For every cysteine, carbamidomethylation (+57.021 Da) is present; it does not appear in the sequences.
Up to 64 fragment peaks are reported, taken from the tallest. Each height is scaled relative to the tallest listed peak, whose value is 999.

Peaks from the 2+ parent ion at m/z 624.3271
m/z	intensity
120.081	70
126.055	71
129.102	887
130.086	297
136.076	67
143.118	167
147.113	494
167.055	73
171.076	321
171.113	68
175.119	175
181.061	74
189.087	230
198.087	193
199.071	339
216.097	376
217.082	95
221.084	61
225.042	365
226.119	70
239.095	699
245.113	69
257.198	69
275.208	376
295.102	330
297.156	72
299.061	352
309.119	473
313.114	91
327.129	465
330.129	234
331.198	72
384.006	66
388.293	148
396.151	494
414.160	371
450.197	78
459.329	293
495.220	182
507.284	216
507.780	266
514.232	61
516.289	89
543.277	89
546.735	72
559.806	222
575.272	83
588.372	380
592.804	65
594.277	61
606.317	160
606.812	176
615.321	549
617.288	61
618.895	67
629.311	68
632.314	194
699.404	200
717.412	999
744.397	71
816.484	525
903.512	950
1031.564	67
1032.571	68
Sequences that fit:
1) ESQSVEEALKK	99%
Elemental formula: C52H90N14O21
Calculated mass: 1246.6405 Da
Error: -0.7 ppm
Share of listed intensity explained: 62%
Bonds covered: 10 of 10
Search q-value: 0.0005
Taxon: Homo sapiens
Measured neutral mass: 1246.640 Da
Residues the ladder does not order: none
Peak identities: y6 = 717.41; y8 = 903.51; y1-H2O = 129.10; prec-H2O++ = 615.32; y7 = 816.48; y1 = 147.11; b3-H2O = 327.13; y5 = 588.37; y2 = 275.21; internal SQ = 216.10; b4-H2O = 414.16; b2-H2O = 199.07; y1-NH3 = 130.09; y4 = 459.33; y9-NH3++ = 507.78; internal EEA = 330.13; a2 = 189.09; y10++ = 559.81; y9-H2O++ = 507.28; y6-H2O = 699.40; internal SQ-H2O = 198.09; y3 = 388.29; b2 = 217.08; y9++ = 516.29; y2-H2O = 257.20; y9 M+1 = 1032.57; y9 = 1031.56

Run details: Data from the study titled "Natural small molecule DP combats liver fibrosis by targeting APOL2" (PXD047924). The sample material stems from Homo sapiens. The proteins were cleaved with trypsin. Spectra from Q Exactive, fragmentation method HCD.